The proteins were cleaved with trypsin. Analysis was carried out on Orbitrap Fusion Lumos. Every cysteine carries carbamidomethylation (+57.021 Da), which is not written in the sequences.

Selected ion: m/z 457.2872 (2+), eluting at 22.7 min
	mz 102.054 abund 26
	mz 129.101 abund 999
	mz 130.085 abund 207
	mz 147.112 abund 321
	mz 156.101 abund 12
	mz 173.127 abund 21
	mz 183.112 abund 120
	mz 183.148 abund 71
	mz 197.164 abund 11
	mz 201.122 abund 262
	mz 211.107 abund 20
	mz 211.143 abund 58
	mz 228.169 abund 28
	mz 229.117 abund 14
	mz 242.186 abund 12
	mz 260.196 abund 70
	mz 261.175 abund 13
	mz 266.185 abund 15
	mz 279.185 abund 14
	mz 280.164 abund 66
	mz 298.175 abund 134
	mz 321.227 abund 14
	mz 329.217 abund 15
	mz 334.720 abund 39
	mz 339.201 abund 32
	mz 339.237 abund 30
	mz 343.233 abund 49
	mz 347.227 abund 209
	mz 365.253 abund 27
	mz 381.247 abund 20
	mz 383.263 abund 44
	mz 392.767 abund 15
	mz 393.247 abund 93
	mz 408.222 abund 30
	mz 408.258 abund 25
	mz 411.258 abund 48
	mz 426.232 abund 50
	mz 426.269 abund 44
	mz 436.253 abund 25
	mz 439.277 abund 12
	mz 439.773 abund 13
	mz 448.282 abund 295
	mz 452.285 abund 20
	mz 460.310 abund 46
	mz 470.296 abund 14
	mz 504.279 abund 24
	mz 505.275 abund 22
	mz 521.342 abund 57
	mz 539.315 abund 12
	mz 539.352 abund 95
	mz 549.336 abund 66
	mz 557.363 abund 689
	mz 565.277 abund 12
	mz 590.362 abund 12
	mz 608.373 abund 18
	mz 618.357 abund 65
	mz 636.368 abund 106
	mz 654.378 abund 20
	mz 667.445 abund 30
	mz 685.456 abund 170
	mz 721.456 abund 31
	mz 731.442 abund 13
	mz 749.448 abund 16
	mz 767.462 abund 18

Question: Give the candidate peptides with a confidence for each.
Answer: {"EVKPISIK": "99%"}

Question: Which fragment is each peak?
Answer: y1-H2O = 129.101 | y5 = 557.363 | y1 = 147.112 | parent-H2O++ = 448.282 | a2 = 201.122 | y3 = 347.227 | y1-NH3 = 130.085 | y6 = 685.456 | PIS internal = 298.175 | b6-H2O = 636.368 | y5-H2O = 539.352 | PI-CO internal = 183.148 | y2 = 260.196 | b5-H2O = 549.336 | PIS-H2O internal = 280.164 | PI internal = 211.143 | y6++ = 343.233 | PISI internal = 411.258 | y4 = 460.310 | KPIS internal = 426.269 | y6-NH3++ = 334.720 | b3-H2O = 339.201 | y6-H2O = 667.445 | KPI internal = 339.237 | VK internal = 228.169 | a1 = 102.054 | b4-H2O = 436.253 | b2-H2O = 211.107 | b6 = 654.378 | b7 = 767.462 | b7-H2O = 749.448 | y7++ = 392.767 | a3 = 329.217 | y5++ = 279.185 | b2 = 229.117 | y2-H2O = 242.186

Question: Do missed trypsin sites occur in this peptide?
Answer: It has none.

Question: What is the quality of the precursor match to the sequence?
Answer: Theory gives m/z 457.2895; the error is then -5.0 ppm.